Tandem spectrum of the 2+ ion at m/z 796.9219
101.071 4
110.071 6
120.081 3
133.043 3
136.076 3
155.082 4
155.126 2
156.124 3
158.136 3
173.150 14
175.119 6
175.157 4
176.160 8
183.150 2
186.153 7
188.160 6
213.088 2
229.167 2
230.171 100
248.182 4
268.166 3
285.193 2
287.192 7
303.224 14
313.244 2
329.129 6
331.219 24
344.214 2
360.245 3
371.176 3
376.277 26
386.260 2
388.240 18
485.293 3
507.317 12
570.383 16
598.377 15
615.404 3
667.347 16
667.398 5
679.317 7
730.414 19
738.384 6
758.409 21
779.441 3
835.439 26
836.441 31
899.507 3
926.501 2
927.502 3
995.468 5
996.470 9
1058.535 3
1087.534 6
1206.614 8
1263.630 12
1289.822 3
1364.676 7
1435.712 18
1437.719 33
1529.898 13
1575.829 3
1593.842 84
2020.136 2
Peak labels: {"imm C(cam)": 133.043, "tag ion": 230.171, "internal-GPL": 268.166, "a1": 303.224, "internal-C[+57.0215]PA": 329.129, "b1": 331.219, "a2": 360.245, "internal-PLC[+57.0215]": 371.176, "y1": 376.277, "b2": 388.240, "b3": 485.293, "y2": 507.317, "a4": 570.383, "b4": 598.377, "y3": 667.347, "a5": 730.414, "y4": 738.384, "b5": 758.409, "y5": 835.439, "b7": 926.501, "y6": 995.468}
Rank 1: [+229.1629]-TGPLC[+57.0215]PAC[+57.0215]MK[+229.1629]
Confidence in the match: 99%
Theoretical neutral mass: 1591.8290 Da; Share of listed intensity explained: 49%; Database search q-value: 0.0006; Taxon: Homo sapiens

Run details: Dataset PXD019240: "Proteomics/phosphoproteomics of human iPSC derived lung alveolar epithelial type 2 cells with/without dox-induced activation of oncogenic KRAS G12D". The analysed material came from Homo sapiens. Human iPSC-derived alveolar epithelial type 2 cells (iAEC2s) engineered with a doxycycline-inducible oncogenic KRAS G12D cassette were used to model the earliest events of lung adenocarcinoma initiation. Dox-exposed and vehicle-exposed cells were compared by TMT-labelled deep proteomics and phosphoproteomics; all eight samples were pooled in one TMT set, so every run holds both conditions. Protease for the digest: trypsin. Instrument for these spectra: Q Exactive HF-X. Charge deconvolution was applied to those fragments whose charge was readable.